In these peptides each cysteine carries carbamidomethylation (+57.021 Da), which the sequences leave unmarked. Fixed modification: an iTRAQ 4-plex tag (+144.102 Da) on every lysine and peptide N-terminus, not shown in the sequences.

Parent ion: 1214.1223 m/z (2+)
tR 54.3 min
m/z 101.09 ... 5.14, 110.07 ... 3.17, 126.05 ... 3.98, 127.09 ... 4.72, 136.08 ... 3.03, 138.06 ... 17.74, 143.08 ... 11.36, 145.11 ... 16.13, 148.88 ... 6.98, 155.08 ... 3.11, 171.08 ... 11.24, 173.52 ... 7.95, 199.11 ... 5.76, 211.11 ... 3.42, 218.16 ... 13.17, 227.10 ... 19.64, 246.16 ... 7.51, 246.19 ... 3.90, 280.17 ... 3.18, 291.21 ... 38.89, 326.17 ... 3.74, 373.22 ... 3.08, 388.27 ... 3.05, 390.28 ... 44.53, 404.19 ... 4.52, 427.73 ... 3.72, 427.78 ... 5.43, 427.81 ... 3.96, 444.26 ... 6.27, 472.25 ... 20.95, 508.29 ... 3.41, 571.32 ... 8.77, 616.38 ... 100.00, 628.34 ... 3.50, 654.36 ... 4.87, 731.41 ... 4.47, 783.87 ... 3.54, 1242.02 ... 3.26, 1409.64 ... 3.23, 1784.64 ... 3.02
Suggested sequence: TPEVTCVVVDVSHEDPEVK
Est. probability: 0.90
Modified residues: only the fixed ones; Formula: C99[13C]6H171N25[15N]2O36S; Theoretical neutral mass: 2426.2243 Da; Share of listed intensity explained: 70%; Cleavages seen: 7 of 18; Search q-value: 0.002; Precursor neutral mass: 2426.230 Da; Order taken from the database: P2-E3, T5-E14, P16-E17
Assigned peaks:
- 110.07: immonium H
- 145.11: tag ion
- 199.11: PE-CO internal
- 218.16: a1+
- 227.10: PE internal
- 246.16: b1+
- 291.21: y1+
- 326.17: PEV internal
- 390.28: y2+
- 444.26: a3+
- 472.25: b3+
- 571.32: b4+
- 616.38: y4+
- 654.36: b5-H2O+
- 731.41: y5+

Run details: This one is from Homo sapiens. Sample conditions: material: brain vessel tissue; groups in itraq mix: control and three intracranial aneurysm subgroups (pooled). The sample was digested using trypsin. Peptides were fragmented with HCD and the spectra were recorded on LTQ Orbitrap.